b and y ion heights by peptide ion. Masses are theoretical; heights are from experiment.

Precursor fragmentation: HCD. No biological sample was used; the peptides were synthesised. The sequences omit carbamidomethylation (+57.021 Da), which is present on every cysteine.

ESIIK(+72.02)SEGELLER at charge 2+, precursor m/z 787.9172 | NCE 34
175.119	999	y_1
217.082	41	b_2
304.162	32	y_2
330.166	74	b_3
417.246	147	y_3
443.250	32	b_4
530.330	41	y_4
659.372	201	y_5

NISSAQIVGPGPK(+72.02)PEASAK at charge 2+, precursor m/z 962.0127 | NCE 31
147.113	145	y_1
218.150	42	y_2
228.134	513	b_2
305.182	123	y_3
315.166	167	b_3
376.219	120	y_4
402.198	67	b_4
473.235	209	b_5
478.756	24	y_9++
527.282	20	y_10++
555.793	27	y_11++
601.294	189	b_6
602.314	678	y_6
714.378	143	b_7
813.446	109	b_8
853.441	32	b_17++
870.468	70	b_9
899.483	119	y_8
956.505	127	y_9
1053.557	389	y_10
1110.579	999	y_11
1209.647	502	y_12
1322.731	154	y_13
1450.790	22	y_14
1521.827	41	y_15
1608.859	17	y_16
1695.891	14	y_17

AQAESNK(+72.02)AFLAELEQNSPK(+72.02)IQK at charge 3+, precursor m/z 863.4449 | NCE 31
147.113	999	y_1
200.103	719	b_2
271.140	151	b_3
275.171	454	y_2
388.255	224	y_3
400.183	221	b_4
436.709	248	b_8++
510.243	427	b_9++
566.785	103	b_10++
572.304	34	y_9++
588.372	86	y_4
685.424	740	y_5
693.367	39	y_11++
772.456	365	y_6
787.888	138	b_14++
801.374	122	b_7
872.411	222	b_8
886.499	221	y_7
894.481	140	y_15++
952.455	153	b_17++
1014.558	85	y_8
1019.479	482	b_9
1132.563	71	b_10
1143.600	559	y_9
1203.600	199	b_11
1256.684	169	y_10
1332.643	12	b_12
1385.727	150	y_11
1456.764	61	y_12
1716.917	46	y_14